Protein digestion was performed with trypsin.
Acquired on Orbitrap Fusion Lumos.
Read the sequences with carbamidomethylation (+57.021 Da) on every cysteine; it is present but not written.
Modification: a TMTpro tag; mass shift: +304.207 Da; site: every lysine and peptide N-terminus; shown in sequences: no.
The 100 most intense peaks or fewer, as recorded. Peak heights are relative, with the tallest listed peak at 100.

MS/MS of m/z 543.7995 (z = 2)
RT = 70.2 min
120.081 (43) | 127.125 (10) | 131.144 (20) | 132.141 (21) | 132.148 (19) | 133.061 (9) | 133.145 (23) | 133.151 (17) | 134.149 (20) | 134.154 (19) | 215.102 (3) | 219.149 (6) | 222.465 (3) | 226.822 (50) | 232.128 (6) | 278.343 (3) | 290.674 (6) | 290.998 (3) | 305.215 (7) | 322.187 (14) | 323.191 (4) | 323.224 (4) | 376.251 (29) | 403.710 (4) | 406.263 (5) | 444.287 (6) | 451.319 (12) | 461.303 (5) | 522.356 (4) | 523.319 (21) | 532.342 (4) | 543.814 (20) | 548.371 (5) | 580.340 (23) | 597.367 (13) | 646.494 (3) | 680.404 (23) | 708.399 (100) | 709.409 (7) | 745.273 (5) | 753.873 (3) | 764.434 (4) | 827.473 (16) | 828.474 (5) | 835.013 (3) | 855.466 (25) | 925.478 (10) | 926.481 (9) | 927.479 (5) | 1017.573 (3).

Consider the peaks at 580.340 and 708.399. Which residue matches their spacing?
The spacing comes out at 128.059. That corresponds to glutamine (Q), residue mass 128.059.

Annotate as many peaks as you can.
232.128 is y2+, 376.251 is b1+, 523.319 is b2+, 580.340 is b3+, 708.399 is b4+, 855.466 is b5+, 215.102 is y2-NH3+, 680.404 is a4+, 827.473 is a5+, 120.081 is immonium F, 305.215 is tag ion, 127.125 is reporter ion, 131.144 is reporter ion, 132.141 is reporter ion, 132.148 is reporter ion, 133.145 is reporter ion, 133.151 is reporter ion, 134.149 is reporter ion, 134.154 is reporter ion, 709.409 is b4+ 13C, 828.474 is a5+ 13C

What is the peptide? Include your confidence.
AFGQFVN
Certainty: good

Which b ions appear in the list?
b1, b2, b3, b4 and b5.

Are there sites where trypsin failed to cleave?
Zero.

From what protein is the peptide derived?
Leucine dehydrogenase (Bd2028, Q6MLI1), residues 104 to 110.

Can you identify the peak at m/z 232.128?
The ion y2+ accounts for m/z 232.128: the last 2 residues (VN), charge 1+.